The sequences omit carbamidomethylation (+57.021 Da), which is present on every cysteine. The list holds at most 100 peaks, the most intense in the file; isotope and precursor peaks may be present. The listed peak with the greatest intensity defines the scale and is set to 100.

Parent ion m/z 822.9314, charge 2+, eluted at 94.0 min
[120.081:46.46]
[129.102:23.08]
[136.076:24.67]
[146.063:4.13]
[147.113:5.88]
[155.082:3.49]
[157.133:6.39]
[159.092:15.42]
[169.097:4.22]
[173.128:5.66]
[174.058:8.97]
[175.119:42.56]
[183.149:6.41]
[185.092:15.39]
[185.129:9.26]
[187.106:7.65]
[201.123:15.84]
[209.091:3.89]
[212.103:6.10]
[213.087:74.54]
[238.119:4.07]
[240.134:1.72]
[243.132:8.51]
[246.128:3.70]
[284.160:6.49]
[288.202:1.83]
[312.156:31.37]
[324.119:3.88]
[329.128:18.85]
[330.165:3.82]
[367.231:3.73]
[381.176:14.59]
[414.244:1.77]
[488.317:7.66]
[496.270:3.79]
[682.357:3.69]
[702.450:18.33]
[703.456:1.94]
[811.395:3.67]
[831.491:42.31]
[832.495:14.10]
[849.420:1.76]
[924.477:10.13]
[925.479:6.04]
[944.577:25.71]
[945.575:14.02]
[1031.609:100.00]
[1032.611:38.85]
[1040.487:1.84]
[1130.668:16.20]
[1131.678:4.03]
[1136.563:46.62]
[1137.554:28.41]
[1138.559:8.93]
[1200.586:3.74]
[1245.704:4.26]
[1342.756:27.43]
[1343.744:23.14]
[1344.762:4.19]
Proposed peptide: (+42.01)-MEPDVSIETLSIIR, 99%
Elemental formula: C71H121N17O25S
Calculated monoisotopic mass: 1643.8440 Da
Mass error: +2.6 ppm
Cleavages seen: 11 of 13
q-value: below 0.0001
Measured neutral mass: 1643.848 Da
Labelled peaks: 175.119 y1 | 288.202 y2 | 488.317 y4 | 702.450 y6 | 831.491 y7 | 944.577 y8 | 1031.609 y9 | 1130.668 y10 | 1245.704 y11 | 1342.756 y12 | 174.058 b1 | 146.063 a1 | 312.156 internal-PDV | 330.165 internal-SIE | 703.456 y6 isotope | 832.495 y7 isotope | 945.575 y8 isotope | 1032.611 y9 isotope | 1131.678 y10 isotope

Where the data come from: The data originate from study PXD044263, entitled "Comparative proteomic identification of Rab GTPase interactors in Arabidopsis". The specimen is from Arabidopsis thaliana. Sample details: strain: Col-0; material: roots; treatment: naphthyl acetic acid; dose: 5 µM; time: 3 days after treatment (17 days growth); medium: 0.3x Murashige and Skoog, 1% sucrose, liquid; extract: anti-GFP co-immunoprecipitation of crosslinked microsomes. enzyme=trypsin. What were the spectra measured on? Q Exactive.